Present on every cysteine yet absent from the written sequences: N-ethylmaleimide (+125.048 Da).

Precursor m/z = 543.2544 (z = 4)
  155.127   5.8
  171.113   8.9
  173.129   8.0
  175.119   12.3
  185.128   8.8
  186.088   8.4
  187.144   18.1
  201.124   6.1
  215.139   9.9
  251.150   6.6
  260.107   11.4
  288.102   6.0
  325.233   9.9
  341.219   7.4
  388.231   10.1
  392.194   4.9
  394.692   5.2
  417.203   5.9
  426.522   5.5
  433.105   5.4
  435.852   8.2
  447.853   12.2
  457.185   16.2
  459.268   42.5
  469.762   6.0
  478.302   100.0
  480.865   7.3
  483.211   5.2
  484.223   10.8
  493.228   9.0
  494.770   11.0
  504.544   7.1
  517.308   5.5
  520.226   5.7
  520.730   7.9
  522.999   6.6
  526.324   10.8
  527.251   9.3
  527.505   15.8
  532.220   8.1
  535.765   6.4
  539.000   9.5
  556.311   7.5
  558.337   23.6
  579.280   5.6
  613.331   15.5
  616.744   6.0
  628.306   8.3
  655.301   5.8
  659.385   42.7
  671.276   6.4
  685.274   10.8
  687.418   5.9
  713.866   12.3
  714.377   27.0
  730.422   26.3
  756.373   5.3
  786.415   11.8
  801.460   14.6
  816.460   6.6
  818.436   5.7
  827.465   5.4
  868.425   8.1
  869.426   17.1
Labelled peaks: y1 +R at 175.119, y3 +NV at 388.231, y4 +A at 459.268, y5 +V at 558.337, y6 +T at 659.385, y7 +A at 730.422, y8 +A at 801.460, y9^2 +H at 469.762, y14^2 at 756.373, y16^2 +SH at 868.425, y16^3 at 579.280, y17^3 +F at 628.306, b2 +(+26.02)-M(+15.99)N at 288.102, b10^2 at 616.744, b11^2 +H at 685.274, b11^3 at 457.185, b12^3 +A at 480.865, b13^3 +A at 504.544, a2 at 260.107, prec-64^4 at 527.251, prec-17^4 at 539.000, prec-64^4 iso1 at 527.505
Putative peptide: (+26.02)-M(+15.99)NFSHGSHEYHAATVANVR [85%]
PTMs: an acetaldehyde adduct on the N-terminus and oxidation on M1
Precursor error: +3.4 ppm
Explained intensity: 40%
Backbone bonds with an ion: 11 of 18
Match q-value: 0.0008
Taxon: Drosophila melanogaster
Observed mass: 2168.988 Da
Residues the ladder does not order: M1-N2, S4-H5, G6-Y10, N17-V18

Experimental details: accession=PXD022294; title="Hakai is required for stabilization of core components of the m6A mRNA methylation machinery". The material is from Drosophila melanogaster. Recorded for this sample: strain: S2R+; material: cells; silac mix: Hakai knockdown (heavy) vs lacZ control knockdown (light), forward. Peptides were generated by digestion with trypsin. Peptides were fragmented with HCD and the spectra were recorded on Q Exactive Plus.